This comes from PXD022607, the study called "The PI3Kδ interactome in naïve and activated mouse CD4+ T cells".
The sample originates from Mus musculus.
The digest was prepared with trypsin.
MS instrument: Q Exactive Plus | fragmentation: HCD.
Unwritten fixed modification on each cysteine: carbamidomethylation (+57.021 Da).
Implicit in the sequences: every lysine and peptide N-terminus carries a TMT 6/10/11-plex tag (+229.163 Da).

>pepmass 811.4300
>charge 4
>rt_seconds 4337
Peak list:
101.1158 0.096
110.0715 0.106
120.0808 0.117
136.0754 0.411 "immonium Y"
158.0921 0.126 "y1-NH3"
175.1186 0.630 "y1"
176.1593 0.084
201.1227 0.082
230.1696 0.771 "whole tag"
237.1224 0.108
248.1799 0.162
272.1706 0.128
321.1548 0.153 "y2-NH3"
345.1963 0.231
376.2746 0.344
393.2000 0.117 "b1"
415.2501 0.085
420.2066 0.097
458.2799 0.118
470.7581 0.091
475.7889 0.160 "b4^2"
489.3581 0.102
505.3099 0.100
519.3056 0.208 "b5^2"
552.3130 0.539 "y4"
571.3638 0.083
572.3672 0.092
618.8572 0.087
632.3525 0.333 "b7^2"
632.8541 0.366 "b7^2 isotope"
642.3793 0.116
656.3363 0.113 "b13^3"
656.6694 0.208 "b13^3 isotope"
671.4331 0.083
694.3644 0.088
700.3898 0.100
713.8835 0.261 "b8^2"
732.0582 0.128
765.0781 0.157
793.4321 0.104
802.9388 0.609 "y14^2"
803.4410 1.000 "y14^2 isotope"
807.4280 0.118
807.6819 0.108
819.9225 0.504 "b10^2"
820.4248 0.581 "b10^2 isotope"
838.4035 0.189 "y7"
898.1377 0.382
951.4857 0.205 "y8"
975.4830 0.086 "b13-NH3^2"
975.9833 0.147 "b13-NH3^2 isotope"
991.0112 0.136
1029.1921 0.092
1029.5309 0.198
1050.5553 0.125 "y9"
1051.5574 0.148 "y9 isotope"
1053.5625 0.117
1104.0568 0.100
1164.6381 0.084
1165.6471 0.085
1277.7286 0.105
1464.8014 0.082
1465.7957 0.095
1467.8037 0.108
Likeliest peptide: M(diox)SLKSPEYPDGRDIIVIGNDITYR [90%]
Modified residues: dioxidation on M1 | Precursor mass error: -4.6 ppm | Matched intensity: 62% | Bonds covered: 12 of 23 | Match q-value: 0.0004 | Organism: Mus musculus | Neutral mass: 3241.691 Da | Order not shown by the fragments: S2-K4, P6-E7, P9-D10, G11-D13, G18-D20, I21-Y23